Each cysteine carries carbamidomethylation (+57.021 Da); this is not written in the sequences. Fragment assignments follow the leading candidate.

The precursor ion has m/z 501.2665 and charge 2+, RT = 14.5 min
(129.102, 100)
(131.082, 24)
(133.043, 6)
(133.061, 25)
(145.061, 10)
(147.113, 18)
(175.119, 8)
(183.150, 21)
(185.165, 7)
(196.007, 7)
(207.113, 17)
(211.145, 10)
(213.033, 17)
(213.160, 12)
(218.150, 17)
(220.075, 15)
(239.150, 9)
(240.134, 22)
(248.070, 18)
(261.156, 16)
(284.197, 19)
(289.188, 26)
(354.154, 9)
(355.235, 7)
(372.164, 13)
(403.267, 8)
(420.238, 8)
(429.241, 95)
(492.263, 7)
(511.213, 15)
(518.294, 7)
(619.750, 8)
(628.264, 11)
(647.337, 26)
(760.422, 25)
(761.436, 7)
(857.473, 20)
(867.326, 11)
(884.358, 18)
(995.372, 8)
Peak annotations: {"147.113": "y(1) +K", "403.267": "y(3) +KQ", "518.294": "y(4) +D", "647.337": "y(5) +E", "760.422": "y(6) +L", "857.473": "y(7) +P", "429.241": "y(7)++", "145.061": "b(2) +GS", "129.102": "y(1)-H2O", "420.238": "y(7)-H2O++", "492.263": "precursor-H2O++"}
Likeliest peptide: GSPLEDKQK
Assignment confidence: 99%
Next best: none found
Calculated monoisotopic mass: 1000.5189 Da; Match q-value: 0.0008

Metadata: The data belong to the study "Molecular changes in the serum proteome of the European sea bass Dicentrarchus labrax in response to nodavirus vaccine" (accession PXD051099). The specimen is from Dicentrarchus labrax. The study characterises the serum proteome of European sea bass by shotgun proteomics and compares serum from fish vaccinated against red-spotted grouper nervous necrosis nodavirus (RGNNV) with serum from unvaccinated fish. The sample: material: blood serum. Proteolysis was carried out with trypsin. Instrument used: Orbitrap Exploris 480.